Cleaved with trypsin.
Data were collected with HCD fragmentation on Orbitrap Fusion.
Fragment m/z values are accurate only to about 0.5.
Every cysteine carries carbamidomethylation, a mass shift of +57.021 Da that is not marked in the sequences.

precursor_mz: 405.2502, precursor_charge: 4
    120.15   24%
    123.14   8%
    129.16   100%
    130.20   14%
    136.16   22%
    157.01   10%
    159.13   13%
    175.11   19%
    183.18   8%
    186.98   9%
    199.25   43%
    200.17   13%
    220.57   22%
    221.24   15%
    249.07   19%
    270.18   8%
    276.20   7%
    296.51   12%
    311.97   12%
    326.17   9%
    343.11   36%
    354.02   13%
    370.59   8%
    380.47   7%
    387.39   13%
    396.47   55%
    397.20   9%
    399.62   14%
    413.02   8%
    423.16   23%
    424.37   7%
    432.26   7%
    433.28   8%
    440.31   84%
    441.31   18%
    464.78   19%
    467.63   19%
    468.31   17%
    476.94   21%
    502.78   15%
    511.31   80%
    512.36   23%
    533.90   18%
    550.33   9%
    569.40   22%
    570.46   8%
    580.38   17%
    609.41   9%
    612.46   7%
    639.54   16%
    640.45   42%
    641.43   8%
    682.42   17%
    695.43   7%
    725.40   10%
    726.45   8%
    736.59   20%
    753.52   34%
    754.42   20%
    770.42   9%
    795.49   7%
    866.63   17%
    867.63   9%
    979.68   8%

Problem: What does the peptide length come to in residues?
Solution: Number of residues: 15.

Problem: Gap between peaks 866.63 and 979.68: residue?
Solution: The match is leucine or isoleucine (L/I): gap 113.05, residue mass 113.08.

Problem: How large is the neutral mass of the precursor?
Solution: 1616.972 Da, i.e. (m/z − 1.00728) × 4.

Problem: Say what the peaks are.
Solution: y1 +R at 175.11 | y3 +PA at 343.11 | y4 +P at 440.31 | y5 +A at 511.31 | y6 +K at 639.54 | b7 at 795.49 | b8 +A at 866.63 | b9 +L at 979.68 | y3-NH3 at 326.17 | a2 at 199.25 | y4 M+1 at 441.31 | y5 M+1 at 512.36 | b8 M+1 at 867.63

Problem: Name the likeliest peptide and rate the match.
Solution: LIIRPSDALKAPPAR
P(correct): 0.99

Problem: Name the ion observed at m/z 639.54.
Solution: The ion y6 accounts for m/z 639.54: the last 6 residues (KAPPAR), charge 1+.

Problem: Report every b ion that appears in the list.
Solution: b7, b8 and b9.

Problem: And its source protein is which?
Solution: Glutamate synthase [NADPH] large chain (gltB, A0AAX3WCW4), residues 1371 to 1385 (other genes whose proteins hold it: 1).

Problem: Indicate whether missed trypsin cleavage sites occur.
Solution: Number missed: 1, directly after K10.